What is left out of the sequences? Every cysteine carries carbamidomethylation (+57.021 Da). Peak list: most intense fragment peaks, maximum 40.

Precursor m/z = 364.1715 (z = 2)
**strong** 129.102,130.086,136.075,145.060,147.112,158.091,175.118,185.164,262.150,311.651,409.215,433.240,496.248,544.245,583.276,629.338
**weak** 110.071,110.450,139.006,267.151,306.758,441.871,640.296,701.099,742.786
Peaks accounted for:
175.118 y1 +R
262.150 y2 +S
409.215 y3 +F
496.248 y4 +S
583.276 y5 +S
640.296 y6 +G
145.060 b2 +SG
158.091 y1-17
311.651 y6-18(2+)
Candidate: SGSSFSR [99%]
Modified residues: none | Chemical formula: C29H46N10O12 | Error: -1.7 ppm | Backbone bonds with an ion: 6 of 6 | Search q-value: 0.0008 | From protein: Phosphatidylinositol 4-phosphate 5-kinase type-1 alpha (PIP5K1A, Q99755) | Precursor neutral mass: 726.328 Da

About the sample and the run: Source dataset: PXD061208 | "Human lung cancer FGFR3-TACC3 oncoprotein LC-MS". Origin (species): Homo sapiens. Experimental condition: strain: A549; material: cell lysate immunoprecipitate; extract: anti-FLAG immunoprecipitation. enzyme=trypsin. Tandem mass spectra were obtained on Orbitrap Exploris 480 by means of HCD fragmentation.